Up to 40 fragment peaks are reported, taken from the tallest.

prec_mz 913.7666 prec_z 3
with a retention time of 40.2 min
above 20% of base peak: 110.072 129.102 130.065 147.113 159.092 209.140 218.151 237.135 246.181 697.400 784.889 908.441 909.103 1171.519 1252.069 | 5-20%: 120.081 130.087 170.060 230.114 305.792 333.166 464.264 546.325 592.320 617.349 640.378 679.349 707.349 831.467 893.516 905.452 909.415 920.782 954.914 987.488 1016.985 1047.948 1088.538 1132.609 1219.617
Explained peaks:
ion	m/z
y1	147.113
y2	218.151
y5	546.325
y7	831.467
y10	1132.609
y11	1219.617
y14(2+)	784.889
y17(2+)	1016.985
y21(2+)	1252.069
b2	237.135
b4	464.264
b5	592.320
b6	707.349
b9	1171.519
b16(2+)	954.914
b17(2+)	1047.948
y1-H2O	129.102
y1-NH3	130.087
b3-H2O	333.166
a2	209.140
a6	679.349
H immonium	110.072
W immonium	159.092
Rank 1: HVNLQDYWDPDHSSDVWVNTLAK (high, 99%)
Modifications: none; Explained intensity: 67%; Bonds covered: 12 of 22; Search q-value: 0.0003; From protein: Uncharacterized protein C3orf85 (C3orf85, A0A1B0GTC6); Taxon: Homo sapiens

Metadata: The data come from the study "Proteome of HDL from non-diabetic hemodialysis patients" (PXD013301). The sample under study is from Homo sapiens. The study characterises the protein composition of HDL particles isolated from plasma of non-diabetic hemodialysis patients and compares it with HDL from healthy potential kidney donors. Label-free quantification identifies HDL proteins that are more or less abundant in hemodialysis patients. Cleavage enzyme: trypsin. The mass spectrometer used for acquisition was Q Exactive.